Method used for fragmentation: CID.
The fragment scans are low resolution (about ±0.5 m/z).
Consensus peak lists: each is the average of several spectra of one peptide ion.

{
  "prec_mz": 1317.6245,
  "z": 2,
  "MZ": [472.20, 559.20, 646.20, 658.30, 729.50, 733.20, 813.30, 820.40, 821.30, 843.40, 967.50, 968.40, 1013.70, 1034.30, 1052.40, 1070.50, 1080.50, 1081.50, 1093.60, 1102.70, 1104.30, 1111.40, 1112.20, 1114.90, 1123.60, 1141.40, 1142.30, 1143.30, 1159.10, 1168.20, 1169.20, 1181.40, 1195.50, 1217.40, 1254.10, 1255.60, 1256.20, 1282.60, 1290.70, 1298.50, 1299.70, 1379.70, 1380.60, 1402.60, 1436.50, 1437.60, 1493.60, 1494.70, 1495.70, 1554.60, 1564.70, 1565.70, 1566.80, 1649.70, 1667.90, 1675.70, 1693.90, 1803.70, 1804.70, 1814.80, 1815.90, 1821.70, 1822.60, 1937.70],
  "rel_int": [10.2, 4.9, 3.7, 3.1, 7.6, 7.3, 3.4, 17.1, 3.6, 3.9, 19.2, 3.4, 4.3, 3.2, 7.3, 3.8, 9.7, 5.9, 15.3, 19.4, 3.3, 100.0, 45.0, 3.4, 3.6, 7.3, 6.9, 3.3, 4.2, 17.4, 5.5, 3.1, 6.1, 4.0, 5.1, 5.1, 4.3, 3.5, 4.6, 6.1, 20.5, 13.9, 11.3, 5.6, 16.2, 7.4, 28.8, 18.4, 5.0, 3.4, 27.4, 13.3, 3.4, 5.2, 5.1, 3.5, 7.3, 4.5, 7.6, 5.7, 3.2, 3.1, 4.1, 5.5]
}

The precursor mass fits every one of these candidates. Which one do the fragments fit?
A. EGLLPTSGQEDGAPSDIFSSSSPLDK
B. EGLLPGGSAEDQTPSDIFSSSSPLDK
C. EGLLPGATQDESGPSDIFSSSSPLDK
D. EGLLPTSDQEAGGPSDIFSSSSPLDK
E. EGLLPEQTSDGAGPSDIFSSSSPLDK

D, EGLLPTSDQEAGGPSDIFSSSSPLDK.

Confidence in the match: 99%
Peak identities: {"y4+": 472.20, "y5+": 559.20, "y6+": 646.20, "y7+": 733.20, "b8+": 813.30, "y8+": 820.40, "y8+ isotope": 821.30, "y9+": 967.50, "y9+ isotope": 968.40, "b10-H2O+": 1052.40, "b10+": 1070.50, "y10+": 1080.50, "y10+ isotope": 1081.50, "y22-H2O++": 1102.70, "y22++": 1111.40, "b11-H2O+": 1123.60, "b11+": 1141.40, "y23++": 1168.20, "b12-NH3+": 1181.40, "y11+": 1195.50, "b13+": 1255.60, "y12+": 1282.60, "y13+": 1379.70, "y13+ isotope": 1380.60, "y14+": 1436.50, "y14+ isotope": 1437.60, "y15+": 1493.60, "y15+ isotope": 1494.70, "b16+": 1554.60, "y16+": 1564.70, "y16+ isotope": 1565.70, "b17-H2O+": 1649.70, "b17+": 1667.90, "y17-H2O+": 1675.70, "y17+": 1693.90, "y18-H2O+": 1803.70, "y18-NH3+": 1804.70, "b18+": 1814.80, "b18+ isotope": 1815.90, "y18+": 1821.70, "y18+ isotope": 1822.60}